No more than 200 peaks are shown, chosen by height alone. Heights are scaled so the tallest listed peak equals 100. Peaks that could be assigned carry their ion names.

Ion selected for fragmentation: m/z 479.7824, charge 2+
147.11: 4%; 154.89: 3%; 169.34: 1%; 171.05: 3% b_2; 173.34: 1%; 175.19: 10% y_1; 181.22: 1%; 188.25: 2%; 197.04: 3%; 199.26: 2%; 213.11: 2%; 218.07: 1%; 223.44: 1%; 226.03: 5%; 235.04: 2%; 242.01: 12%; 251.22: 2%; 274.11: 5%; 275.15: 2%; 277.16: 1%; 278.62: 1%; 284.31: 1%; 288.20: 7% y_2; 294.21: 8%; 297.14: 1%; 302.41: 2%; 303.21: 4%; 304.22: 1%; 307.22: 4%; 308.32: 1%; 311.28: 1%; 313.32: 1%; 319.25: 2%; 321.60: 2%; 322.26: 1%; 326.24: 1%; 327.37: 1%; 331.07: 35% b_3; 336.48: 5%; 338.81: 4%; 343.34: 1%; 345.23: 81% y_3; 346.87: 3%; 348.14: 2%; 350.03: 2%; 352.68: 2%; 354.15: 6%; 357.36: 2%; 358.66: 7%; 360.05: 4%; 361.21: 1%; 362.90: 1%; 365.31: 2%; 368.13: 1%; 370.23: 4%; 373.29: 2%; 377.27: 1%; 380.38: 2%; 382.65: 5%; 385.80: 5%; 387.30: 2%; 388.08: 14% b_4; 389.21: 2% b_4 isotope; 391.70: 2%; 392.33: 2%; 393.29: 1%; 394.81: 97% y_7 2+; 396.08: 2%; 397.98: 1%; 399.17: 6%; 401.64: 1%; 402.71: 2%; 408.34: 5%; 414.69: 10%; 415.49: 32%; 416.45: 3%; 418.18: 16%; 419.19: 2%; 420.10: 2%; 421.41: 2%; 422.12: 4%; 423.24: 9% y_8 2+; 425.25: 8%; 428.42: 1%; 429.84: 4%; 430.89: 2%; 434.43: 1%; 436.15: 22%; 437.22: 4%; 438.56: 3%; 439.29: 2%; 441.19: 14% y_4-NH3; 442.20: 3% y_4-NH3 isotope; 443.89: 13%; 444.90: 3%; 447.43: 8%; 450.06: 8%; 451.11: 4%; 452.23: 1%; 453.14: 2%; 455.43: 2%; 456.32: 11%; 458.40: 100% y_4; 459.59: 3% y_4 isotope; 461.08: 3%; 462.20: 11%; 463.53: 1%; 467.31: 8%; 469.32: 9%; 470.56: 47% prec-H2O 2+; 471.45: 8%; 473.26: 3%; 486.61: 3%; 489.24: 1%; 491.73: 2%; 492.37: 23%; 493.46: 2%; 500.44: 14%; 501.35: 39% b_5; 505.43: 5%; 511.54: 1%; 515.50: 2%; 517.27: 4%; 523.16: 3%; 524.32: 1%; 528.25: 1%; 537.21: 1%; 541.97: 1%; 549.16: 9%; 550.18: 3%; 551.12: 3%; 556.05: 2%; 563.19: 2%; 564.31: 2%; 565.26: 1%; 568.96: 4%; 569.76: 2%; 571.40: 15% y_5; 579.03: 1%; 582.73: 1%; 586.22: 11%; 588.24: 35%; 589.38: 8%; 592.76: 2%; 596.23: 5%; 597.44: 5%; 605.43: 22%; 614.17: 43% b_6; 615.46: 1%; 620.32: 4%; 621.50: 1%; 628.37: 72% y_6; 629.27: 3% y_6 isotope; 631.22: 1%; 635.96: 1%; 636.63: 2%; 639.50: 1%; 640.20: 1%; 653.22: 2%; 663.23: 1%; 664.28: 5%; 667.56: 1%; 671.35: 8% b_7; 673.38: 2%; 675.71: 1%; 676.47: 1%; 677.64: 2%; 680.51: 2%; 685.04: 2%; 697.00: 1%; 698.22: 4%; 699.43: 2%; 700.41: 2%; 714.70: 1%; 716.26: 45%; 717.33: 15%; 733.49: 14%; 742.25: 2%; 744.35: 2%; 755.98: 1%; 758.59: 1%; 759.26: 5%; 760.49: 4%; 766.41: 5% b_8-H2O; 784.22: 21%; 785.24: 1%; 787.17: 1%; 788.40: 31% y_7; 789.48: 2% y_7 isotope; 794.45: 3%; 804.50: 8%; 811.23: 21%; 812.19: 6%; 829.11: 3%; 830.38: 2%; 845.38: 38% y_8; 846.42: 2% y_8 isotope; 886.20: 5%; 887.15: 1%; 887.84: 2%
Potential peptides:
- IGC(+57.02)GIIGLR (0.99)
Explained intensity: 47% | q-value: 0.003

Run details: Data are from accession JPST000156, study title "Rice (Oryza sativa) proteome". The origin of the sample is Oryza sativa. Proteins were cut into peptides with trypsin. Mass spectrometer: LTQ Orbitrap. Fragment m/z values are accurate only to about 0.5.